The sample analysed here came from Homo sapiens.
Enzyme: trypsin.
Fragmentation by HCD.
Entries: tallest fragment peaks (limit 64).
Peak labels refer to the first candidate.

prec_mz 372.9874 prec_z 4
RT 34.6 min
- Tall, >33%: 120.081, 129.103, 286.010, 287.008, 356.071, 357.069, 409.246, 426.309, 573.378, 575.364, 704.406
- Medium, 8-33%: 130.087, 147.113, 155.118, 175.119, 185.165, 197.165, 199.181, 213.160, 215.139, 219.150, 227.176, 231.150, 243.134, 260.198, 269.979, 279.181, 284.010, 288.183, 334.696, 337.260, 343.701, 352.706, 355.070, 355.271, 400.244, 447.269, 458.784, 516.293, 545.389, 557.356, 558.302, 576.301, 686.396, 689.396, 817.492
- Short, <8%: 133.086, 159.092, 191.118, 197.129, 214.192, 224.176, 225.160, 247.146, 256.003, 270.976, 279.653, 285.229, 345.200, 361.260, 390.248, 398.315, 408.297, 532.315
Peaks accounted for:
147.113	y1
390.248	y3
575.364	y5
288.183	y5^2
704.406	y6
352.706	y6^2
817.492	y7
409.246	y7^2
458.784	y8^2
532.315	y9^2
355.271	b3
426.309	b4
573.378	b5
129.103	y1-H2O
130.087	y1-NH3
557.356	y5-H2O
279.181	y5-H2O^2
686.396	y6-H2O
343.701	y6-H2O^2
400.244	y7-H2O^2
224.176	b2-H2O
225.160	b2-NH3
337.260	b3-H2O
408.297	b4-H2O
214.192	a2
398.315	a4
185.165	internal VL-CO
199.181	internal II-CO
213.160	internal VL
215.139	internal LE-CO
219.150	internal FV-CO
227.176	internal II
243.134	internal LE
247.146	internal FV
120.081	F immonium
Candidates, best first:
- KIIAFVLEGKRSK (0.99)
PTMs: none
Molecular formula: C69H121N19O17
Calculated monoisotopic mass: 1487.9188 Da
Precursor mass error: +1.1 ppm
Share of listed intensity explained: 61%
Bonds covered: 8 of 12
From protein: Trans-Golgi network integral membrane protein 2 (TGOLN2, O43493)
Location: 408-420
Organism: Homo sapiens
Neutral mass: 1487.920 Da
Order not shown by the fragments: K1-I3, G9-K10, R11-S12